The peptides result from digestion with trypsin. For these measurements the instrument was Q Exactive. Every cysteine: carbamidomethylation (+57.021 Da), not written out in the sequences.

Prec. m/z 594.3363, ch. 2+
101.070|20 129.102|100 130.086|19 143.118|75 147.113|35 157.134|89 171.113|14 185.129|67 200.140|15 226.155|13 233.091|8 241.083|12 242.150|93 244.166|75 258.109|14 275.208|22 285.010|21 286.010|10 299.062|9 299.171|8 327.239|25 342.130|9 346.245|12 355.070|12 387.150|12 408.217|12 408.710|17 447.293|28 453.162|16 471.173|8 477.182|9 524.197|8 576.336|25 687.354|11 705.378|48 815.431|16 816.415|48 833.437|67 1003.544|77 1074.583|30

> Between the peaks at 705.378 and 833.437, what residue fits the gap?
Here the gap is 128.059, a match for glutamine (Q) with its residue mass of 128.059.

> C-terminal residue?
Lysine, K.

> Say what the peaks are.
y1+ +K 147.113; y2+ +K 275.208; y3+ +A 346.245; y4+ +T 447.293; y5+ +E 576.336; y6+ +E 705.378; y7+ +Q 833.437; y9+ +GI 1003.544; y10+ +A 1074.583; b2+ +LA 185.129; b3+ +G 242.150; y1-H2O+ 129.102; y1-NH3+ 130.086; y7-H2O+ 815.431; y7-NH3+ 816.415; y7-H2O++ 408.217; y7-NH3++ 408.710; a2+ 157.134; int(GI-CO) 143.118; int(GI) 171.113; int(AK) 200.140; int(QE) 258.109; int(GIQ) 299.171; int(QEE) 387.150; immonium Q 101.070

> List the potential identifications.
1) LAGIQEETAKK [0.99]